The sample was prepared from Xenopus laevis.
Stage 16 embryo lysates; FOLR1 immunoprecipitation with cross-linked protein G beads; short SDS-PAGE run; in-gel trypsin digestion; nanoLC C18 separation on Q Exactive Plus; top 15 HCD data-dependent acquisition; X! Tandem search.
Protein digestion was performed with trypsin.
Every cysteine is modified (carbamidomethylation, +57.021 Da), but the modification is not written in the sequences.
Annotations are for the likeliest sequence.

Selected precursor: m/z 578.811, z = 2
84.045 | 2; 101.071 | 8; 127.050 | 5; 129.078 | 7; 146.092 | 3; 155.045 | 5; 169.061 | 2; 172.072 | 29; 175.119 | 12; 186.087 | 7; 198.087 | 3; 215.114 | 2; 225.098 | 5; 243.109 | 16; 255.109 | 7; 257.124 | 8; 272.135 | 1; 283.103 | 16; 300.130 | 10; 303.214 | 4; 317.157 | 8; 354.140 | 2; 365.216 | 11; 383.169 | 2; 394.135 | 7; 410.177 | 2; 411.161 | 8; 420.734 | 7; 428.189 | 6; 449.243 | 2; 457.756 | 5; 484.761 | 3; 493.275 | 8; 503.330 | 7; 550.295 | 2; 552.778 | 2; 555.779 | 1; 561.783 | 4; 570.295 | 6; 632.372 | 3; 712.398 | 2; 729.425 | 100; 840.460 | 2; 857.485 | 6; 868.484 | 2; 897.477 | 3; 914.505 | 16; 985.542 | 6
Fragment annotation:
729.425,y6
172.072,b2
243.109,b3
914.505,y8
283.103,b4-NH3
175.119,y1
365.216,y6++
300.130,b4
411.161,b5-NH3
101.071,imm(Q)
257.124,internal AGQ
493.275,y9++
503.330,y4
420.734,y7-NH3++
186.087,internal NA
570.295,p-NH3++
428.189,b5
985.542,y9
857.485,y7
457.756,y8++
225.098,b3-H2O
155.045,b2-NH3
303.214,y2
632.372,y5
484.761,y9-NH3++
897.477,y8-NH3
410.177,b5-H2O
84.045,imm(E-H2O)
712.398,y6-NH3
840.460,y7-NH3
215.114,a3
449.243,y8-NH3++
550.295,y10++
272.135,a4
First choice: GNAGQPESIKR
Probability correct: 90%
Modified residues: none | Matched intensity: 86% | Cleavages seen: 9 of 10 | Peptide ends: one end was not made by the enzyme | Order taken from the database: S8-I9